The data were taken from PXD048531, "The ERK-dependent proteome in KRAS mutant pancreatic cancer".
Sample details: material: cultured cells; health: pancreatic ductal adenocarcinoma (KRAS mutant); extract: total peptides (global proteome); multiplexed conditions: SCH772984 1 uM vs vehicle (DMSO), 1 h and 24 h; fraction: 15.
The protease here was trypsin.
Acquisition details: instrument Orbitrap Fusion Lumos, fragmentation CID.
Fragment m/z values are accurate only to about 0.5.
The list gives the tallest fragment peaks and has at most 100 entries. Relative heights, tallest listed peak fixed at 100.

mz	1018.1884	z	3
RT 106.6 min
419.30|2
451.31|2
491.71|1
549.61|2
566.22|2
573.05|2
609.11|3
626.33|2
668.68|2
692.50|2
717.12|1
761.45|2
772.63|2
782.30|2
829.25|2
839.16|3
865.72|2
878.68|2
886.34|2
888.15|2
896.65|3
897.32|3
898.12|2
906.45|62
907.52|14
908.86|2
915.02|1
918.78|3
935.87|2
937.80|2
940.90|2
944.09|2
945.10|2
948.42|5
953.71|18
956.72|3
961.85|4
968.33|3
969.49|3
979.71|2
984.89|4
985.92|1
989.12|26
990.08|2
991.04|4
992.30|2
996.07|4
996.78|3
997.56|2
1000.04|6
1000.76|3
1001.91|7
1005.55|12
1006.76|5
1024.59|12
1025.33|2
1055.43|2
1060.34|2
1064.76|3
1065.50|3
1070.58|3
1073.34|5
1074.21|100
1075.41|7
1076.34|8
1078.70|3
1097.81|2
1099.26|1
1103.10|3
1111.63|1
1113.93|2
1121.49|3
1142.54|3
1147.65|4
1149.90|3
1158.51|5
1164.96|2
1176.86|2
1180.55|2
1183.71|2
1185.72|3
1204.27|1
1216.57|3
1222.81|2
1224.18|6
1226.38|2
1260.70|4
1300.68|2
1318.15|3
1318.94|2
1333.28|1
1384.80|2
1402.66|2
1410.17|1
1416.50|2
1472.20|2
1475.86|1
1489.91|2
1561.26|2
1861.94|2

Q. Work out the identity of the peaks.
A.
1074.21 b17++
906.45 y8
989.12 b15++
953.71 b14++
907.52 y8 isotope
1005.55 y9
1024.59 b16++
1147.65 y11
1260.70 y12
1216.57 b8
566.22 y4

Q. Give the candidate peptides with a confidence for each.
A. (tmtpro)-HSQDLAFLSM(ox)LNDIAAVPATAM(ox)PFR (high)

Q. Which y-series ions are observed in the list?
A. y4, y8, y9, y11 and y12.

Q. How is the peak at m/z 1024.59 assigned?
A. The ion b16++ gives the peak at m/z 1024.59; it corresponds to the first 16 residues (HSQDLAFLSMLNDIAA), charge 2+.

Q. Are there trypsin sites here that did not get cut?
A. No.